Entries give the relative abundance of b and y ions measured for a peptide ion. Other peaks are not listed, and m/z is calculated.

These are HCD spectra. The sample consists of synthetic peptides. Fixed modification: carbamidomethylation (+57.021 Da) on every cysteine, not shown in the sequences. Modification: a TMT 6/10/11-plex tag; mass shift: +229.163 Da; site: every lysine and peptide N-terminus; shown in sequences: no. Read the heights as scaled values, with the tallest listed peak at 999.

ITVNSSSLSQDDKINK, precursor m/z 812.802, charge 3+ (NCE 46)
[343.254,999] "b1"
[376.276,480] "y1"
[444.302,949] "b2"
[480.834,180] "y4++"
[490.319,430] "y2"
[538.347,70] "y5++"
[543.370,320] "b3"
[603.403,270] "y3"
[657.413,340] "b4"
[744.445,160] "b5"
[831.477,130] "b6"
[918.509,160] "b7"
[960.661,60] "y4"
[1075.688,20] "y5"
[1118.625,30] "b9"
[1190.714,20] "y6"
[1476.738,50] "b12"

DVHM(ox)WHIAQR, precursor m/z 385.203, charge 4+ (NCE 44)
[175.119,420] "y1"
[291.166,180] "b3++"
[303.178,90] "y2"
[312.682,50] "y5++"
[345.197,999] "b1"
[364.684,30] "b4++"
[374.215,450] "y3"
[444.266,380] "b2"
[487.299,180] "y4"
[581.324,140] "b3"
[624.358,70] "y5"
[728.360,10] "b4"
[810.437,10] "y6"

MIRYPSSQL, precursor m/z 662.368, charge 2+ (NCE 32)
[132.102,70] "y1"
[260.160,120] "y2"
[361.211,310] "b1"
[397.233,90] "b4++"
[474.295,190] "b2"
[489.276,110] "b6++"
[531.277,250] "y5"
[532.792,200] "b7++"
[596.821,999] "b8++"
[630.396,220] "b3"
[694.341,120] "y6"
[793.459,100] "b4"
[850.442,110] "y7"
[963.526,230] "y8"
[977.544,90] "b6"
[1064.576,90] "b7"

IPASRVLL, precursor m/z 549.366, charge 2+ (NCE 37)
[132.102,30] "y1"
[245.186,90] "y2"
[343.254,999] "b1"
[344.254,140] "y3"
[377.742,360] "b5++"
[378.242,150] "y7++"
[427.276,70] "b6++"
[440.307,20] "b2"
[483.819,100] "b7++"
[511.344,80] "b3"
[587.388,20] "y5"
[598.376,30] "b4"
[658.425,20] "y6"
[755.477,599] "y7"

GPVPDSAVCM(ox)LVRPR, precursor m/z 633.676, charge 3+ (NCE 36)
[175.119,450] "y1"
[264.174,30] "y4++"
[272.172,340] "y2"
[287.192,200] "b1"
[320.716,70] "y5++"
[384.244,50] "b2"
[428.273,70] "y3"
[474.249,30] "y7++"
[483.313,999] "b3"
[523.784,90] "y8++"
[527.341,80] "y4"
[602.818,240] "y10++"
[640.425,110] "y5"
[695.393,779] "b5"
[708.858,50] "y12++"
[782.425,450] "b6"
[787.461,60] "y6"
[806.919,60] "y14++"
[853.462,759] "b7"
[862.955,120] "b14++"
[947.491,50] "y7"
[952.530,280] "b8"

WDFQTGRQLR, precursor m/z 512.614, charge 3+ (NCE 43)
[175.119,440] "y1"
[288.203,80] "y2"
[365.720,30] "y6++"
[416.262,190] "y3"
[429.749,20] "y7++"
[531.276,999] "b2"
[560.790,120] "b7++"
[624.820,30] "b8++"
[678.345,150] "b3"
[730.432,10] "y6"
[806.403,50] "b4"
[964.473,30] "b6"

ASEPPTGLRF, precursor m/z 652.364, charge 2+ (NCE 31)
[166.086,30] "y1"
[301.207,170] "b1"
[322.187,10] "y2"
[388.239,80] "b2"
[492.293,20] "y4"
[517.282,829] "b3"
[569.825,260] "b9++"
[614.335,90] "b4"
[690.393,50] "y6"
[787.446,999] "y7"
[812.435,100] "b6"
[869.457,180] "b7"
[916.489,40] "y8"
[982.541,90] "b8"
[1003.521,210] "y9"

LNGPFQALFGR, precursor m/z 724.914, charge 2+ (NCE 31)
[175.119,576] "y1"
[343.254,999] "b1"
[379.209,163] "y3"
[457.297,478] "b2"
[514.319,315] "b3"
[758.440,152] "b5"
[886.498,239] "b6"
[935.510,271] "y8"
[957.536,315] "b7"
[992.531,456] "y9"
[1070.620,337] "b8"
[1106.574,717] "y10"

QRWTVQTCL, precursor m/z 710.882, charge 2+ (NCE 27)
[132.102,20] "y1"
[292.133,400] "y2"
[358.229,60] "b1"
[393.180,230] "y3"
[401.232,50] "b4++"
[450.766,100] "b5++"
[514.330,60] "b2"
[514.796,330] "b6++"
[521.239,110] "y4"
[565.319,360] "b7++"
[620.307,30] "y5"
[645.335,999] "b8++"
[700.409,60] "b3"
[801.457,70] "b4"
[900.525,170] "b5"
[1028.584,250] "b6"
[1063.535,60] "y8"
[1129.632,130] "b7"